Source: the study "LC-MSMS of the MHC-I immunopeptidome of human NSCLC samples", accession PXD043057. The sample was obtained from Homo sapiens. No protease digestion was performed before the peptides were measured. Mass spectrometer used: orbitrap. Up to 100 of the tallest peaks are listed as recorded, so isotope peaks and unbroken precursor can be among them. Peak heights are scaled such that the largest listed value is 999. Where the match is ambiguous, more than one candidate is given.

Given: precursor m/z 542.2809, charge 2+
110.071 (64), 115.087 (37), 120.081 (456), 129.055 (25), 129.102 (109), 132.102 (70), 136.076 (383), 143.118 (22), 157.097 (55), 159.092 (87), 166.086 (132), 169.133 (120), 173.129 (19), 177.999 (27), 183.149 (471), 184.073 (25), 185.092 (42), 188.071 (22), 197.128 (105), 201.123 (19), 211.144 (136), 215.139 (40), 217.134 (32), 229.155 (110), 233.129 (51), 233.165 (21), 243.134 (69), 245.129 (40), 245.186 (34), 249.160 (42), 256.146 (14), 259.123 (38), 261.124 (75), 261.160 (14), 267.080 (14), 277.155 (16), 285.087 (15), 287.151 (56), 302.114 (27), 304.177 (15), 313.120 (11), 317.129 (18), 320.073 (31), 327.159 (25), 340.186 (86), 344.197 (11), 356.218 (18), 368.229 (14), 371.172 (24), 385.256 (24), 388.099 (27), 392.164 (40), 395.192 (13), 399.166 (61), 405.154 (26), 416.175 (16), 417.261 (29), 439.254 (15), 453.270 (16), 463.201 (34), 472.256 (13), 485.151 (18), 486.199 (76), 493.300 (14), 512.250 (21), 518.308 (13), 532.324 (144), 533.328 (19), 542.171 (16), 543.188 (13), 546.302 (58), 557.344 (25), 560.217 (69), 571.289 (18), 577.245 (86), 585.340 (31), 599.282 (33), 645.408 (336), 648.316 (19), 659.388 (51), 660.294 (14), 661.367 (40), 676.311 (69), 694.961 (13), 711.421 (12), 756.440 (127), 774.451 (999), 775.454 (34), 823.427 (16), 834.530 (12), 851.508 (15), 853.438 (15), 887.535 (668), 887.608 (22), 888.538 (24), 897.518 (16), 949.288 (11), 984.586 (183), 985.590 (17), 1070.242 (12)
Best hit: PYMANVYLI (confidence 90%)
Chemical formula: C52H78N10O13S
Calculated monoisotopic mass: 1082.5471 Da
Bond coverage: 7 of 8
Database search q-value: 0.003
Protein match: Procollagen-lysine,2-oxoglutarate 5-dioxygenase 2 (PLOD2, O00469)
Organism: Homo sapiens
Precursor neutral mass: 1082.547 Da
Peak identities: [(132.102, "y1+"), (136.076, "Imm-Y"), (233.129, "a2+"), (245.186, "y2+"), (261.124, "b2+"), (392.164, "b3+"), (463.201, "b4+"), (560.217, "b5-NH3+"), (577.245, "b5+"), (648.316, "a6+"), (676.311, "b6+")]